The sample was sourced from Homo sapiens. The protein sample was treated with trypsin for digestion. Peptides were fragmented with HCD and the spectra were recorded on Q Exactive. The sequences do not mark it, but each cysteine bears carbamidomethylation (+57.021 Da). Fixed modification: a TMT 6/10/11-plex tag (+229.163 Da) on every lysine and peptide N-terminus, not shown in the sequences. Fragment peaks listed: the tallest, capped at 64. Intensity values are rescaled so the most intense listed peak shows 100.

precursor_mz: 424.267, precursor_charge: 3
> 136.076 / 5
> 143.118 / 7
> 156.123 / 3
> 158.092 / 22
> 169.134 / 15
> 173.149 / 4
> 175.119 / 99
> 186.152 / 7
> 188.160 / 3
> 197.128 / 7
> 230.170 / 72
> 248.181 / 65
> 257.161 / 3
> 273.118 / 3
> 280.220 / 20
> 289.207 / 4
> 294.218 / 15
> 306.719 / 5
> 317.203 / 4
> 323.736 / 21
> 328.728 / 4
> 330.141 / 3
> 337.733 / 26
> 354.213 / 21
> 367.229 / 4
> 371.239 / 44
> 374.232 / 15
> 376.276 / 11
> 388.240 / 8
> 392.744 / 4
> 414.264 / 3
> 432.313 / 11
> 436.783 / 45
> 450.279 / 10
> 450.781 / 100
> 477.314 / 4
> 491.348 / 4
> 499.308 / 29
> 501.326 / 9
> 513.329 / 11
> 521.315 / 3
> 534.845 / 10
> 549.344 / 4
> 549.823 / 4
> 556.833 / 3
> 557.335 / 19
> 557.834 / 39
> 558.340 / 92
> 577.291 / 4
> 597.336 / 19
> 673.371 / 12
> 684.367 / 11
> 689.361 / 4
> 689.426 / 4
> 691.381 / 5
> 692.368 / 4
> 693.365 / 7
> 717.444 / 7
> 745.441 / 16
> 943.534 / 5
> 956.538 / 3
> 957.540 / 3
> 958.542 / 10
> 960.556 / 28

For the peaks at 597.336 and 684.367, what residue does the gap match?
Gap of 87.031 observed, consistent with residue mass 87.032 for serine (S).

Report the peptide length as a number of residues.
7 residues long.

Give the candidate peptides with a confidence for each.
KSPEPVR (almost certain)

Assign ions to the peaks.
y1	175.119
y3	371.239
y5	597.336
y6	684.367
b1++	294.218
b2++	337.733
b4++	450.781
b5++	499.308
y1-NH3	158.092
y2-NH3	257.161
y3-NH3	354.213
b2-H2O++	328.728
tag ion	230.170

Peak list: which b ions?
b1, b2, b4 and b5.